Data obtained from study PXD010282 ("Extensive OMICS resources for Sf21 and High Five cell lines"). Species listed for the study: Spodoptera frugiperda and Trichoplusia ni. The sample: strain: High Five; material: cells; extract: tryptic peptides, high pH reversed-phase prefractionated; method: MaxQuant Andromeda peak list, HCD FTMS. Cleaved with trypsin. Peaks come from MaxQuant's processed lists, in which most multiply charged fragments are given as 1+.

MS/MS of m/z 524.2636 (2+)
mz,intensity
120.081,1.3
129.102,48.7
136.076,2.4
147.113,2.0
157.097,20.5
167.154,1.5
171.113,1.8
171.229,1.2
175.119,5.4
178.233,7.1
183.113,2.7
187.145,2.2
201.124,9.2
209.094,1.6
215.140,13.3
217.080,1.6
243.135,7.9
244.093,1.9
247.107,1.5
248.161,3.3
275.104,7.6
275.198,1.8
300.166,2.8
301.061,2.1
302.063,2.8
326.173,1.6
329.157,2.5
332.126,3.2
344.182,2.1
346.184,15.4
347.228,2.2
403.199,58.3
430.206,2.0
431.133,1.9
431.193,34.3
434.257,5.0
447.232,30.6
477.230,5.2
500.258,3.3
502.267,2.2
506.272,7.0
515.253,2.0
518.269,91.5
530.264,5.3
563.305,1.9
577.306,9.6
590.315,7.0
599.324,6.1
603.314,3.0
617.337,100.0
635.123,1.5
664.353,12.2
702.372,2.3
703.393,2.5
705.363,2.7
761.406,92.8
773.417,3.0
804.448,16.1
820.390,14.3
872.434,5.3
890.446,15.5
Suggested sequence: (-17.03)-QYGVVATGGGR
Conf.: 0.99
Elemental formula: C45H70N14O15
Monoisotopic mass: 1046.5145 Da
Bonds covered: 7 of 10
Neutral mass: 1046.513 Da
Interpreted peaks: {"129.102": "internal GV-28", "136.076": "Y immonium", "157.097": "internal GV", "171.113": "internal VA", "175.119": "y1", "247.107": "a2", "275.104": "b2", "300.166": "y7-18^2", "329.157": "y4-17", "332.126": "b3", "346.184": "y4", "403.199": "a4", "430.206": "y5-17", "431.193": "b4", "447.232": "y5", "500.258": "y6-18", "502.267": "a5", "518.269": "y6", "530.264": "b5", "599.324": "y7-18", "617.337": "y7"}